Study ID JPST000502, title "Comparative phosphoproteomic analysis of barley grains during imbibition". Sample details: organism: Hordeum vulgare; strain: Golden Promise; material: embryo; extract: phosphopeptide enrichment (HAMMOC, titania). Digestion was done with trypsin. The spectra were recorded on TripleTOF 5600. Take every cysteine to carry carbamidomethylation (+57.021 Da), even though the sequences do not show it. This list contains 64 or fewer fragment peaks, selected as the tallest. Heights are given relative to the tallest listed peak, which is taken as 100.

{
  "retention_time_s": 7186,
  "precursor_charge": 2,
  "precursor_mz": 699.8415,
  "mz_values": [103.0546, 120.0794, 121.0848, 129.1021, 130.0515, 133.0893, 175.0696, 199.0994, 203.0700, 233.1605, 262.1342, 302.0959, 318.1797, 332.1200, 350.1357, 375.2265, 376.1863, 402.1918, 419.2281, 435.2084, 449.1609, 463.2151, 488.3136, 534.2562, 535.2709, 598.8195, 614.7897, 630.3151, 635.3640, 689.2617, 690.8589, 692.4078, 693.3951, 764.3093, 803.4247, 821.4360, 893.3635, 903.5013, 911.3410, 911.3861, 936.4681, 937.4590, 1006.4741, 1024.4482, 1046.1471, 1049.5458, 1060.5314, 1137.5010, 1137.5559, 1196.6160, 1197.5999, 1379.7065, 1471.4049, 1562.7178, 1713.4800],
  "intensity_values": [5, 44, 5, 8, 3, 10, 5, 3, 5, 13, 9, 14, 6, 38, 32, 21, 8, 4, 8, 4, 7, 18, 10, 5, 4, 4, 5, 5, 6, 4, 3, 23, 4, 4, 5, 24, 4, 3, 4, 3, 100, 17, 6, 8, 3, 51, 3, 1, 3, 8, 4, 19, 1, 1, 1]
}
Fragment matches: y3 (375.2265), y4 (488.3136), y5 (635.3640), y6 (692.4078), y7 (821.4360), y8 (936.4681), y9 (1049.5458), y10 (1196.6160), y10²⁺ (598.8195), b2 (203.0700), b3 (350.1357), b4 (463.2151), b7 (764.3093), b8 (911.3861), b9 (1024.4482), b10 (1137.5559), y1-H2O (129.1021), y7-H2O (803.4247), b3-H2O (332.1200), b8-H2O (893.3635), a2 (175.0696), internal-GFI (318.1797), internal-FLD (376.1863), imm(F) (120.0794)
Peptide call: DSFLDEGFILDK
Estimated probability: 99%
Modified residues: none
Precursor error: -2.2 ppm
Share of listed intensity explained: 71%
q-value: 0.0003
Neutral mass: 1397.668 Da
Residues the ladder does not order: D1-S2, D11-K12